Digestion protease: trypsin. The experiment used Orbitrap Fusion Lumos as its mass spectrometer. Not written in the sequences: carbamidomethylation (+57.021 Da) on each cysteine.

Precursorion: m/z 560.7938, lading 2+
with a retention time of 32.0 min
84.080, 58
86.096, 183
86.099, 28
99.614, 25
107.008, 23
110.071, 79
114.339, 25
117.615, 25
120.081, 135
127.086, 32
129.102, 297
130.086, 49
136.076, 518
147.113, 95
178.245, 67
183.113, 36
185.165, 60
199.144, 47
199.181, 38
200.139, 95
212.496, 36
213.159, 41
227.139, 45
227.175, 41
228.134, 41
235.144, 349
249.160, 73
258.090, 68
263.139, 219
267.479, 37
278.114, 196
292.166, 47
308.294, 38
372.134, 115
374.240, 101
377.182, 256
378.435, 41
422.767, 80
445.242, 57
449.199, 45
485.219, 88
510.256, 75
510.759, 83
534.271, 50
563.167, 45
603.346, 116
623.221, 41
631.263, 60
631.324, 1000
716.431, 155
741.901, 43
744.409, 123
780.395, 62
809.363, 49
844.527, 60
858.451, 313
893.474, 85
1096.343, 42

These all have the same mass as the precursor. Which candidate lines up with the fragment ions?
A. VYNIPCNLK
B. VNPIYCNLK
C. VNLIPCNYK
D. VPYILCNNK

Answer: A, VYNIPCNLK.

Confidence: very strong, 99%
What each peak is: y5 at 631.324, imm(Y) at 136.076, a2 at 235.144, y7 at 858.451, y1-H2O at 129.102, b3 at 377.182, b2 at 263.139, internal YN at 278.114, imm(L/I) at 86.096, y6 at 744.409, internal PCN at 372.134, y3 at 374.240, internal NI-CO at 200.139, y1 at 147.113, internal NIPC at 485.219, internal PC at 258.090, imm(K-NH3) at 84.080, y4 at 534.271, y1-NH3 at 130.086, internal NI at 228.134